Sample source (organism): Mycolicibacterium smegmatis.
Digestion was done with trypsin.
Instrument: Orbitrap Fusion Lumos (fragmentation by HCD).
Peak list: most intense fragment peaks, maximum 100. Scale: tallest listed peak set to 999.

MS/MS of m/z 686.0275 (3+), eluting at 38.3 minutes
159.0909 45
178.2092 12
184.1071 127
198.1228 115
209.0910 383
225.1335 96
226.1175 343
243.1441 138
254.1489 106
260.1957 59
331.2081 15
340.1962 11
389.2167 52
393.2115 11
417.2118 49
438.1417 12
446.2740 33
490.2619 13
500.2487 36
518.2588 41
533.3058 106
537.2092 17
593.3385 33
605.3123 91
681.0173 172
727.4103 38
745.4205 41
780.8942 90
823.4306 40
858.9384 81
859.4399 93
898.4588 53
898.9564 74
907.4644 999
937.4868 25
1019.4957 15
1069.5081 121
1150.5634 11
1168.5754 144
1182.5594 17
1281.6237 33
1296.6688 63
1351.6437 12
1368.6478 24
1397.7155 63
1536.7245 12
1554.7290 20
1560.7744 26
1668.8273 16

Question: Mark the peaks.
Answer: 159.09 (immonium W); 225.13 (b_2-H2O); 226.12 (b_2-NH3); 243.14 (b_2); 254.15 (int(PGV)); 260.20 (y_2); 340.20 (b_3); 389.22 (y_6-H2O++); 393.21 (int(YTK)); 417.21 (int(PGVY)); 438.14 (int(C(+57.02)NY)); 446.27 (y_3); 518.26 (int(PGVYT)); 533.31 (y_4); 537.21 (int(VC(+57.02)NY)); 605.31 (y_15+++); 780.89 (y_12++); 858.94 (y_14++); 859.44 (y_14++ 13C); 898.46 (y_15-H2O++); 898.96 (y_15-H2O++ 13C); 907.46 (y_15++); 1069.51 (y_8); 1150.56 (y_9-H2O); 1168.58 (y_9); 1296.67 (y_10); 1397.72 (y_11); 1560.77 (y_12)

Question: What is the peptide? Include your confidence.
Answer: NKPGVYTKVC(+57.02)NYVSWIK (99%)